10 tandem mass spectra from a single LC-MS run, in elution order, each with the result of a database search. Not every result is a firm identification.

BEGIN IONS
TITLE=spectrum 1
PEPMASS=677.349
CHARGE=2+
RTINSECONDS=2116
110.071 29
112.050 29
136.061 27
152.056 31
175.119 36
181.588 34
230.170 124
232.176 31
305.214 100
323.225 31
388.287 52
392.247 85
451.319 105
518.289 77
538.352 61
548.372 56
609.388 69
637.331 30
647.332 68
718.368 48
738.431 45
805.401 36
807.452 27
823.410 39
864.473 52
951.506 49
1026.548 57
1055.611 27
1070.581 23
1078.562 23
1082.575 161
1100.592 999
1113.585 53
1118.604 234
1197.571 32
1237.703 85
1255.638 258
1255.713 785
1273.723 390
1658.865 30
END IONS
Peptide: [+304.2071]-SGS[+79.9663]EASK[+304.2071]
Reliability: 0.90
Intensity explained: 17%
Protein: Cyclin-dependent kinase 13 (Cdk13, Q69ZA1)
Stretches of unproven order: G2-S3
Peak assignments:
intact tag	305.214
b1	392.247
y1	451.319
b3-H3PO4	518.289
y2	538.352
y3	609.388
b4-H3PO4	647.332
b5-H3PO4	718.368
y4	738.431
b6-H3PO4	805.401
y5-H3PO4	807.452
y6-H3PO4	864.473

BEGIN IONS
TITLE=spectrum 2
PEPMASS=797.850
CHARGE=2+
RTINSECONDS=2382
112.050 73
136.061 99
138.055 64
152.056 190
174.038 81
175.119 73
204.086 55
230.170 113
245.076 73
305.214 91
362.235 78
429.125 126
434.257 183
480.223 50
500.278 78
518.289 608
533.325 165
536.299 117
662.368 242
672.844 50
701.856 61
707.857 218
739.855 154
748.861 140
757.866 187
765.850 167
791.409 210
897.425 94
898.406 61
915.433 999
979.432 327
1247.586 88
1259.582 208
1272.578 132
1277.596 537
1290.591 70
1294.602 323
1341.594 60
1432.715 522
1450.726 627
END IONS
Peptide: [+304.2071]-GSS[+79.9663]PPSAM[+15.9949]MSSR
Reliability: 0.70
Alternative assignments: [+304.2071]-GS[+79.9663]SPPSAM[+15.9949]MSSR (0.10); something else (0.20)
The site of the modification is ambiguous.
Peak assignments, assuming the first:
y1	175.119
intact tag	305.214
b1	362.235
y4	480.223
b3-H3PO4	518.289
parent-H3PO4(2+)	748.861
parent-CH4SO(2+)	765.850
y9-CH4SO	915.433
y9	979.432

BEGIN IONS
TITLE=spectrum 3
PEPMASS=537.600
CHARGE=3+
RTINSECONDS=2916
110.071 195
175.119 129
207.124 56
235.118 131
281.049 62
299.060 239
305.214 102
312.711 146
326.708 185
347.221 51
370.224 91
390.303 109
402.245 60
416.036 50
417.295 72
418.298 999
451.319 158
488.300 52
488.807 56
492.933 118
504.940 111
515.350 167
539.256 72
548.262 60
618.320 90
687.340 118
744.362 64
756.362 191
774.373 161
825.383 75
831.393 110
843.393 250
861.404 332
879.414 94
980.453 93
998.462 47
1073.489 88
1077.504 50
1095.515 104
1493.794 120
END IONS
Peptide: [+304.2071]-IPHSSS[+79.9663]SENIR
Reliability: 0.85
Alternative assignments: [+304.2071]-IPHSS[+79.9663]SSENIR (0.10)
The site of the modification is ambiguous.
Intensity explained: 60%
Protein: Protein phosphatase Slingshot homolog 2 (Ssh2, Q5SW75)
Stretches of unproven order: S5-S6, S7-E8, N9-I10
Peak assignments, assuming the first:
imm(H)	110.071
y1	175.119
PH-CO internal	207.124
PH internal	235.118
intact tag	305.214
b3(2+)	326.708
b4(2+)	370.224
a1	390.303
y3	402.245
b1	418.298
parent-H3PO4(3+)	504.940
b2	515.350
y10-H3PO4(2+)	548.262
y5	618.320
y6-H3PO4	687.340
y7-H3PO4	774.373
y8-H3PO4	861.404
y9-H3PO4	998.462
y10-H3PO4	1095.515

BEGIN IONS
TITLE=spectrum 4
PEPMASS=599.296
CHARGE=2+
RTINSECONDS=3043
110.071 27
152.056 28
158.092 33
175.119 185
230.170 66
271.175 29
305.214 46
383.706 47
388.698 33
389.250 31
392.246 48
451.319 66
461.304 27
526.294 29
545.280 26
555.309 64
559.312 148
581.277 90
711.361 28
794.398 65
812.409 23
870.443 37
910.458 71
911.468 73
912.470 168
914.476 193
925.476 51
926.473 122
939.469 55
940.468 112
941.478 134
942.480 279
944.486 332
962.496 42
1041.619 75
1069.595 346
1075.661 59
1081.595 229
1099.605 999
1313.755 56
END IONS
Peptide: [+304.2071]-SYSS[+79.9663]TLR
Reliability: 0.60
Alternative assignments: [+304.2071]-SYS[+79.9663]STLR (0.30)
The site of the modification is ambiguous.
Protein: Myotubularin-related protein 10 (Mtmr10, Q7TPM9)
Peak assignments, assuming the first:
y1-NH3	158.092
y1	175.119
y2-NH3	271.175
intact tag	305.214
y3	389.250
b1	392.246
b2	555.309
b4-H3PO4	711.361
b5-H3PO4	812.409

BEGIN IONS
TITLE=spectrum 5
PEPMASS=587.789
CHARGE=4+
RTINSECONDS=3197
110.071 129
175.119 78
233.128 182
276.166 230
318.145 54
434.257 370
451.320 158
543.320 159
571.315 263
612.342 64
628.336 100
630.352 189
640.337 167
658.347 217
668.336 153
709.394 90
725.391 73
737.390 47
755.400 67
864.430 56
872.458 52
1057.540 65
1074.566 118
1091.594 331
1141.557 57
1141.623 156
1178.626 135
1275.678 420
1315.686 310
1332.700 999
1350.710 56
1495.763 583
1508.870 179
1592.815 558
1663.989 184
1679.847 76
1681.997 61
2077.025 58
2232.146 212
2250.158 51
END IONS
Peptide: [+304.2071]-EHSPYGPSPLGRPPS[+79.9663]ETR
Reliability: 0.90
Intensity explained: 70%
Protein: Melanoma inhibitory activity protein 2 (Mia2, Q91ZV0)
Stretches of unproven order: Y5-E16
Peak assignments:
imm(H)	110.071
y1	175.119
y2	276.166
PYG internal	318.145
b1	434.257
a2	543.320
b2	571.315
a3	630.352
b3-H2O	640.337
b3	658.347
y6-H3PO4	668.336
b4-H2O	737.390
b4	755.400
y10-H3PO4	1091.594
b8-H2O	1141.557
y11-H3PO4	1178.626
y12-H3PO4	1275.678
y13-H3PO4	1332.700
y14-H3PO4	1495.763
y15-H3PO4	1592.815
y16-H3PO4	1679.847

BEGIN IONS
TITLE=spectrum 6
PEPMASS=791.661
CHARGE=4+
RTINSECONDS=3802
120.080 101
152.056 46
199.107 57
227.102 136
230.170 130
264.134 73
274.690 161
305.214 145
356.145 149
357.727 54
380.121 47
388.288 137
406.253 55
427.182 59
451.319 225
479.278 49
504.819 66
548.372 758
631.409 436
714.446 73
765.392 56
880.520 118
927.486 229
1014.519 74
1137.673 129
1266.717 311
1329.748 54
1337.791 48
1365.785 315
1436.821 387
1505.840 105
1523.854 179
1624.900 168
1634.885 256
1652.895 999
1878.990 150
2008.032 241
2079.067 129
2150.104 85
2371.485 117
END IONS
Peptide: [+304.2071]-SSPK[+304.2071]EEVASEPEEAASPTT[+79.9663]PK[+304.2071]
Reliability: 0.98
Intensity explained: 86%
Protein: Nucleolar protein 56 (Nop56, Q9D6Z1)
Stretches of unproven order: S1-S2, P3-K4, P11-E12, P17-T19
Peak assignments:
PT internal	199.107
EP internal	227.102
y2(2+)	274.690
intact tag	305.214
EPE internal	356.145
PTT[+79.9663] internal	380.121
PEEA internal	427.182
y1	451.319
b2	479.278
b4(2+)	504.819
y2	548.372
y3-H3PO4	631.409
y5	927.486
y6	1014.519
b5	1137.673
b6	1266.717
a7	1337.791
b7	1365.785
b8	1436.821
b9-H2O	1505.840
b9	1523.854
a10	1624.900
b10-H2O	1634.885
b10	1652.895
b12	1878.990
b13	2008.032
b14	2079.067
b15	2150.104

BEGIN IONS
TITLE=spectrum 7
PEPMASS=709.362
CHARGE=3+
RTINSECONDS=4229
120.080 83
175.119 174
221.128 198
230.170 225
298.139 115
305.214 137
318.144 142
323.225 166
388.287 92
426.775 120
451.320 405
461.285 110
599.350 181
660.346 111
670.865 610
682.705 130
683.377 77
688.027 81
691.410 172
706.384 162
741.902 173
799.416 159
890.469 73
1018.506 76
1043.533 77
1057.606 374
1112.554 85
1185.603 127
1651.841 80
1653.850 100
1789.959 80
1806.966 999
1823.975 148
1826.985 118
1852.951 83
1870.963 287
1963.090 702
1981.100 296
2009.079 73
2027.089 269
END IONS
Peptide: [+304.2071]-K[+304.2071]DS[+79.9663]ISEDEM[+15.9949]VLR
Reliability: 0.85
Alternative assignments: something else (0.15)
Intensity explained: 12%
Protein: WD and tetratricopeptide repeats protein 1 (Wdtc1, Q80ZK9)
Stretches of unproven order: K1-D2, S3-L11
Peak assignments:
y1	175.119
intact tag	305.214
b2(2+)	426.775
b3-H3PO4(2+)	461.285
y5-CH4SO	599.350
b7-H3PO4(2+)	683.377
parent-CH4SO(3+)	688.027
y9-CH4SO	1043.533

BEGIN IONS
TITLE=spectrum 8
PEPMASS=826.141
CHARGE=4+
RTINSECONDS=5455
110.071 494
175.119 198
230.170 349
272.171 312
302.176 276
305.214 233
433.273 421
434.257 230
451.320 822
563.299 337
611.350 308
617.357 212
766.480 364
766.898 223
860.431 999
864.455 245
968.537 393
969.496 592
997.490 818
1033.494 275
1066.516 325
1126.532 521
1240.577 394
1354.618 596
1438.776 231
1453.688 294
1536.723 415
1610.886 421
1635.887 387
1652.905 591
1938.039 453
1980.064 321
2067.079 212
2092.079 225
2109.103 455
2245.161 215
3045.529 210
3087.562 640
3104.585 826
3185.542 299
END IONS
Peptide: [+304.2071]-EEIS[+79.9663]DHENNVTILLEDSDLRRS[+79.9663]PR
Reliability: 0.99
Intensity explained: 52%
Protein: Transcriptional regulator ATRX (Atrx, Q61687)
Stretches of unproven order: I3-D16, S17-D18, L19-S22
Peak assignments:
imm(H)	110.071
y1	175.119
y2	272.171
intact tag	305.214
b1	434.257
b2	563.299
y6-H3PO4	766.480
b5-H3PO4	860.431
y6	864.455
y8-H3PO4	968.537
b6-H3PO4	997.490
y8	1066.516
b7-H3PO4	1126.532
b8-H3PO4	1240.577
b9-H3PO4	1354.618
y12-H3PO4	1438.776
b10-H3PO4	1453.688
y14-H3PO4	1652.905
y17-H3PO4	1980.064
y18-H3PO4	2109.103

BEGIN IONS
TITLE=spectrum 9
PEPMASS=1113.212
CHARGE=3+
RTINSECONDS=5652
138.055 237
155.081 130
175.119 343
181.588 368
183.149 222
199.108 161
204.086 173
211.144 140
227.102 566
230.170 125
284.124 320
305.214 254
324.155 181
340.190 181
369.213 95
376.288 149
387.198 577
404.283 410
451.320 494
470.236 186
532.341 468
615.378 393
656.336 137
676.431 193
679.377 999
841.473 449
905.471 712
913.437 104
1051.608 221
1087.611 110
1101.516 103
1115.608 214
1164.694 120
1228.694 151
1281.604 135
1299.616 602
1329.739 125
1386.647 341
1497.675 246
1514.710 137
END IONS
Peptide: [+304.2071]-VQM[+15.9949]PEPLLTGPEIQSPTSTEQSVT[+79.9663]PDR
Reliability: 0.98
Intensity explained: 82%
Protein: Mediator of DNA damage checkpoint protein 1 (Mdc1, Q5PSV9)
Stretches of unproven order: P6-L7, G10-T24, P25-D26
Peak assignments:
GP internal	155.081
y1	175.119
PL-CO internal	183.149
PT internal	199.108
PL internal	211.144
PE internal	227.102
GPE internal	284.124
intact tag	305.214
PEP internal	324.155
LTGP internal	369.213
a1	376.288
y3	387.198
b1	404.283
y4-H3PO4	470.236
b2	532.341
b3-CH4SO	615.378
y6-H3PO4	656.336
b3	679.377
b5-CH4SO	841.473
b5	905.471
y8-H3PO4	913.437
b7-CH4SO	1051.608
a7	1087.611
y10-H3PO4	1101.516
b7	1115.608
b8-CH4SO	1164.694
b8	1228.694
y23(2+)	1281.604
y12-H3PO4	1299.616
b9	1329.739
y13-H3PO4	1386.647
y14-H3PO4	1514.710

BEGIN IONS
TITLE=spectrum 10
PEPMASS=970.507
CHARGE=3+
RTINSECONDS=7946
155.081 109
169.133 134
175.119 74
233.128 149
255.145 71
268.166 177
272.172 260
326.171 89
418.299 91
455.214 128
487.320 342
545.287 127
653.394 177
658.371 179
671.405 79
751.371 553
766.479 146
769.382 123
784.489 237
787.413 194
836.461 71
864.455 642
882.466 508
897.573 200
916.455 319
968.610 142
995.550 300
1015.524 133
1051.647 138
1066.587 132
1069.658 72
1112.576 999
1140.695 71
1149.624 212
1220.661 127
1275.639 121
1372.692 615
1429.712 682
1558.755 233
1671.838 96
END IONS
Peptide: [+304.2071]-LS[+79.9663]PSLLATALEGPYPVEEIC[+57.0215]LPR
Reliability: 0.99
Intensity explained: 89%
Protein: Protein scribble homolog (Scrib, Q80U72)
Stretches of unproven order: S2-S4, T8-A9, C20-L21
Peak assignments:
GP internal	155.081
y1	175.119
y2-NH3	255.145
y2	272.172
PVE internal	326.171
b1	418.299
PVEE internal	455.214
b2-H3PO4	487.320
y4	545.287
y5	658.371
b4-H3PO4	671.405
b4-H2O	751.371
b4	769.382
b5-H3PO4	784.489
y6	787.413
b5-H2O	864.455
b5	882.466
b6-H3PO4	897.573
y7	916.455
b7-H3PO4	968.610
b6	995.550
y8	1015.524
b7	1066.587
b8-H3PO4	1069.658
y9	1112.576
b9-H3PO4	1140.695
b8-H2O	1149.624
b9-H2O	1220.661
y10	1275.639
y11	1372.692
y12	1429.712
y13	1558.755
y14	1671.838

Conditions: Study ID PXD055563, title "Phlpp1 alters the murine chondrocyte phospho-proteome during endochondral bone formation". The origin of the sample is Mus musculus. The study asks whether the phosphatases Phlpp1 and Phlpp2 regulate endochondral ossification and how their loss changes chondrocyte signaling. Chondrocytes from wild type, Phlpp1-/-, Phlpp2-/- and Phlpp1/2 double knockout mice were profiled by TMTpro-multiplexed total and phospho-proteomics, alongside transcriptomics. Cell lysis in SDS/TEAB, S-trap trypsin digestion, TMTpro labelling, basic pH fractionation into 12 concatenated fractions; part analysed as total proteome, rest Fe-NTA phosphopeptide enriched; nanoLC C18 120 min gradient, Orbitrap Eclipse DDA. Experimental condition: material: chondrocytes; extract: phosphopeptide enriched (Fe-NTA); fraction: 04. Protease used: trypsin.